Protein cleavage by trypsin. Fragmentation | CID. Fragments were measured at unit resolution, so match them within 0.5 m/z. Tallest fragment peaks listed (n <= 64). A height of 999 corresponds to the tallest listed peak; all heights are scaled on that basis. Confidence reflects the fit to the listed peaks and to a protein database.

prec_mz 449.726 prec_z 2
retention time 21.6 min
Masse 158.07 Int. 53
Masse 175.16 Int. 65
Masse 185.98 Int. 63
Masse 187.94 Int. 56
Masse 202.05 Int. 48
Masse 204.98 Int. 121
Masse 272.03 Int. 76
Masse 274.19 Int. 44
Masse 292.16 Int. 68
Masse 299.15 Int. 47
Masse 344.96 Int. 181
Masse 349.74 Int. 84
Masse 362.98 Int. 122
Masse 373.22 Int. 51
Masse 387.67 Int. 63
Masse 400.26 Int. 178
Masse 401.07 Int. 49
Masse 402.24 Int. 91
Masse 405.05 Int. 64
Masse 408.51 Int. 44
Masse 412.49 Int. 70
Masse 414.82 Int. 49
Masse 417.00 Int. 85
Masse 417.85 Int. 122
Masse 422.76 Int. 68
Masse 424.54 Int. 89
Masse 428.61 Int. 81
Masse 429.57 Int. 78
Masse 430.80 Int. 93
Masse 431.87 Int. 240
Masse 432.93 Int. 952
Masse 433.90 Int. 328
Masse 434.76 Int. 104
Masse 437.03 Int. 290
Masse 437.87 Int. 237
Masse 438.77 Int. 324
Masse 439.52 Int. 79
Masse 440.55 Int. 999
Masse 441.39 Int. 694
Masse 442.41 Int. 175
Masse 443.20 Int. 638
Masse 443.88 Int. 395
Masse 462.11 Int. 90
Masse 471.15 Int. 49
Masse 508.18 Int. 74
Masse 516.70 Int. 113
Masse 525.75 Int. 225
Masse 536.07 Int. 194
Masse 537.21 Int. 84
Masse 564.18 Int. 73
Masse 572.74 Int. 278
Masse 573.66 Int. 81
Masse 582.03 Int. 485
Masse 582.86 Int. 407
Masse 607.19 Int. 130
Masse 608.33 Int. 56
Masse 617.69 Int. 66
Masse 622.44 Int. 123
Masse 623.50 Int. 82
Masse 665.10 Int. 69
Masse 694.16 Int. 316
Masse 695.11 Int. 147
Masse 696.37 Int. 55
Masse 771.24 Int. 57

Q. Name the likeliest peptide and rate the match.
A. {"GM(ox)SAVYVR": "99%"}

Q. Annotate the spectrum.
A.
| m/z | ion |
|---|---|
| 440.55 | p-H2O++ |
| 694.16 | y6 |
| 437.03 | y3 |
| 536.07 | y4 |
| 344.96 | b4-H2O |
| 695.11 | y6 iso1 |
| 607.19 | y5 |
| 362.98 | b4 |
| 204.98 | b2 |
| 462.11 | b5 |
| 537.21 | y4 iso1 |
| 608.33 | y5 iso1 |

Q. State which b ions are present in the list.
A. b2, b4 and b5.

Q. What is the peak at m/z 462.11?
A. m/z 462.11 represents b5, namely the first 5 residues (GMSAV), charge 1+.

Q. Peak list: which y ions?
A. y3, y4, y5 and y6.